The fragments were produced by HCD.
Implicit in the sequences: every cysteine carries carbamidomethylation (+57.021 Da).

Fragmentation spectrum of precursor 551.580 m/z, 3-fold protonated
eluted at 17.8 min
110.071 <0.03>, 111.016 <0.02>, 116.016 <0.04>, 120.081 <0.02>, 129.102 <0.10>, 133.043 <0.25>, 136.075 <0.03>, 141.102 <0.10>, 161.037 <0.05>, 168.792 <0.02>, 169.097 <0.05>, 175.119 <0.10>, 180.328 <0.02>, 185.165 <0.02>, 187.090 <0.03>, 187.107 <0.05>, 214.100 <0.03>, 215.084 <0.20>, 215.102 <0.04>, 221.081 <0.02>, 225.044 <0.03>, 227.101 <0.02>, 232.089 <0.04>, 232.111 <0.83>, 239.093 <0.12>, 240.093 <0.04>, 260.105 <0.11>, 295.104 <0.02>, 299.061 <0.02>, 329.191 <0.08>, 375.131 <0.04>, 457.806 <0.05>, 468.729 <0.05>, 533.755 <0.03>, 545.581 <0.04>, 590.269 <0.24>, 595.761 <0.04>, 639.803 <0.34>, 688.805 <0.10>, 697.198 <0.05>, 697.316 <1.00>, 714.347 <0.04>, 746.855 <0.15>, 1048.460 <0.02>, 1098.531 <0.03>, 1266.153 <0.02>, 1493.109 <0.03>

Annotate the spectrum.
  133.043 a1
  136.075 immonium Y
  175.119 y1
  187.107 internal-VD-CO
  215.102 internal-VD
  232.111 a2
  260.105 b2
  329.191 y3
  375.131 b3
  468.729 y7(2+)
  545.581 parent-H2O(3+)
  590.269 y9(2+)
  639.803 y10(2+)
  688.805 y11-NH3(2+)
  697.316 y11(2+)
  746.855 y12(2+)
  1048.460 y8-NH3

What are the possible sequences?
CVDVNECQRYPGR
Probability: 99%

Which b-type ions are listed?
b2 and b3.

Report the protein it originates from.
Fibulin-1 (FBLN1, P23142), residues 397 to 409.

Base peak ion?
You are looking at y11(2+) at m/z 697.316, which corresponds to the last 11 residues (DVNECQRYPGR), charge 2+.

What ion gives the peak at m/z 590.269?
m/z 590.269 is y9(2+): the last 9 residues (NECQRYPGR), charge 2+.